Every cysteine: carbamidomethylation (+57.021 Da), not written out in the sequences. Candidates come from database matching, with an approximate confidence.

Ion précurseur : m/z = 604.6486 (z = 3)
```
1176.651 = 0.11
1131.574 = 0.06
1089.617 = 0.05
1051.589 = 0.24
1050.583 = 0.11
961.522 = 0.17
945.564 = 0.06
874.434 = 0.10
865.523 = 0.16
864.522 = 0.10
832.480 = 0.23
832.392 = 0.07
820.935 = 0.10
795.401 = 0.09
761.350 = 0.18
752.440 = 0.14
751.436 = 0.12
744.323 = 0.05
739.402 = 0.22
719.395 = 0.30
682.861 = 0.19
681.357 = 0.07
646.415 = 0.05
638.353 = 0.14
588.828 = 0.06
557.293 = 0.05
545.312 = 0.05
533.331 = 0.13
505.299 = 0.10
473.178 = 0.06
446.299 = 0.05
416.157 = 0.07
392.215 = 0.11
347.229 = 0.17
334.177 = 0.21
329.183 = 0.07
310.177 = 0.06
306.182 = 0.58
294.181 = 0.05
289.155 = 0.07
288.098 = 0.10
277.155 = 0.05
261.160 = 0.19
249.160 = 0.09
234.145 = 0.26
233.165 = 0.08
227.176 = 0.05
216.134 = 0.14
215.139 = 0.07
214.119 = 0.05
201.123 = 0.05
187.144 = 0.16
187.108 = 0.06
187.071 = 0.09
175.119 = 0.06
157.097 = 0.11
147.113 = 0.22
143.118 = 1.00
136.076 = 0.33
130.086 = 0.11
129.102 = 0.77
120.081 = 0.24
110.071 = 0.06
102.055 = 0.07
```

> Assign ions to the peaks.
102.055,imm(E)
129.102,y(1)-H2O
130.086,y(1)-NH3
136.076,imm(Y)
147.113,y(1)
215.139,y(4)-NH3^2
216.134,y(2)-H2O
234.145,y(2)
334.177,internal YLG
347.229,y(3)
446.299,y(4)
533.331,y(5)
545.312,y(10)^2
588.828,y(11)^2
646.415,y(6)
832.480,y(8)
961.522,y(9)
1089.617,y(10)
1176.651,y(11)

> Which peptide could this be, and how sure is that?
(+42.01)-LYLGM(+15.99)SKEDALSVLSK
Confidence in the match: fairly confident, 90%

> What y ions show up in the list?
y1, y2, y3, y4, y5, y6, y8, y9, y10 and y11.

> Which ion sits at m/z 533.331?
What appears at m/z 533.331 is y(5), namely the last 5 residues (SVLSK), charge 1+.

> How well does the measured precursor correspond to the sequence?
Theory gives m/z 604.6535; the error is then -8.1 ppm.